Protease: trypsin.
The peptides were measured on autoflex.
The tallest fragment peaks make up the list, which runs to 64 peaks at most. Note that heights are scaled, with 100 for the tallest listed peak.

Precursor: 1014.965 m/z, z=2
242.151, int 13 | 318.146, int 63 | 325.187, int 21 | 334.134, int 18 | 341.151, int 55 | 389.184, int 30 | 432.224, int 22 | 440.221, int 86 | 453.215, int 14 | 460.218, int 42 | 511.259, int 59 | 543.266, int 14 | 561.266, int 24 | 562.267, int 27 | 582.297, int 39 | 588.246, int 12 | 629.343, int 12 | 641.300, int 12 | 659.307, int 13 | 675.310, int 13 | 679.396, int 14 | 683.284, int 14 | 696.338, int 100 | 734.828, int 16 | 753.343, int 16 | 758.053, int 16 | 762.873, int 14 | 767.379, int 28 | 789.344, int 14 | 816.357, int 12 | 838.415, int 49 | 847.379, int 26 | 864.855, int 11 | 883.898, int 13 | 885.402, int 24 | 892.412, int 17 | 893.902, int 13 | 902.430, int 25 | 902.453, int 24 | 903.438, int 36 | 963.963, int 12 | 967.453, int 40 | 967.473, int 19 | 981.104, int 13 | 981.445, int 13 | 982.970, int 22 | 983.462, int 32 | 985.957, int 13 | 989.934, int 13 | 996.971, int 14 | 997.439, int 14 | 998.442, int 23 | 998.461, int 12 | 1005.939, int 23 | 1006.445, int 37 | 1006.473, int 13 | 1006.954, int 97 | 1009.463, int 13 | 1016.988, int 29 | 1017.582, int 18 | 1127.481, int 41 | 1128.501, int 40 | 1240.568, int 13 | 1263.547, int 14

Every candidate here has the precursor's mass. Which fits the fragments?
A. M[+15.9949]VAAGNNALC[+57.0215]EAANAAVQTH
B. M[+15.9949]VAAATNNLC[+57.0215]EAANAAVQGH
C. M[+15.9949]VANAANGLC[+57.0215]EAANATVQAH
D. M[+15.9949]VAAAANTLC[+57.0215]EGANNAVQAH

Answer: B, M[+15.9949]VAAATNNLC[+57.0215]EAANAAVQGH.

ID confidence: 99%
Interpreted peaks: y(3) 341.151 | y(4) 440.221 | y(5) 511.259 | y(6) 582.297 | y(7) 696.338 | y(8) 767.379 | y(9) 838.415 | y(10) 967.453 | y(11) 1127.481 | y(12) 1240.568 | y(14)^2+ 734.828 | b(3) 318.146 | b(4) 389.184 | b(5) 460.218 | b(6) 561.266 | b(7) 675.310 | b(8) 789.344 | b(9) 902.430 | y(17)-H2O^2+ 847.379 | b(4)-CH4SO 325.187 | b(9)-NH3 885.402 | b(10)-CH4SO 998.461 | a(5) 432.224 | prec-H2O^2+ 1005.939 | prec-NH3^2+ 1006.445